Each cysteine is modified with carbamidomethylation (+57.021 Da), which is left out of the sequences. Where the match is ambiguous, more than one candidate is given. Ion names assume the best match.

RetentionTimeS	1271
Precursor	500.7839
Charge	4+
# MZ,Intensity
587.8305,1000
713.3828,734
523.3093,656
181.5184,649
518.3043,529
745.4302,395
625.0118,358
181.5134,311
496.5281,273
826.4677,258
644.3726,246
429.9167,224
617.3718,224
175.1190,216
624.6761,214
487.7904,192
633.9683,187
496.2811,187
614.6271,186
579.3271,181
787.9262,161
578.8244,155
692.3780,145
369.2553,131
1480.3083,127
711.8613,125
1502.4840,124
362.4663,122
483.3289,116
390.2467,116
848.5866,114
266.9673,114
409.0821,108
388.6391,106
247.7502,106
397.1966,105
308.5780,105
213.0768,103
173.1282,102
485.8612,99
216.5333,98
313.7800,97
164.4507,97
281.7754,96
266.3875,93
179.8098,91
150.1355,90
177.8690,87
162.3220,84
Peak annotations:
175.1190 → y1+
390.2467 → y3+
518.3043 → y5+
617.3718 → y6+
745.4302 → y7+
487.7904 → y9++
523.3093 → y10++
587.8305 → y11++
644.3726 → y12++
429.9167 → y12+++
787.9262 → y15++
624.6761 → y18+++
713.3828 → b7+
826.4677 → b8+
692.3780 → b13++
578.8244 → y11-H2O++
496.2811 → precursor-H2O++++
496.5281 → precursor-NH3++++
579.3271 → y11-H2O++ isotope
625.0118 → y18+++ isotope
Suggested sequence: KPTVESALEATKQVGASKR, 0.99
PTMs: none | Calculated monoisotopic mass: 1999.1062 Da | Precursor mass error: +0.1 ppm | Share of listed intensity explained: 62% | Cleavages seen: 11 of 18 | Species: Chlamydomonas reinhardtii

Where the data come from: Organism: Chlamydomonas reinhardtii. Conditions of this sample: strain: CC-4422 (dhc1b-3, mt+); genotype: dhc1b-3 temperature-sensitive dynein-2 heavy chain mutant; material: cilia; treatment: 34 °C for 10 hours, in situ DSSO cross-linking; medium: Tris-acetate-phosphate (TAP); extract: DSSO cross-linked peptides, size exclusion chromatography fraction; fraction: SEC C4. Protein cleavage by trypsin. For these measurements the instrument was Orbitrap Eclipse.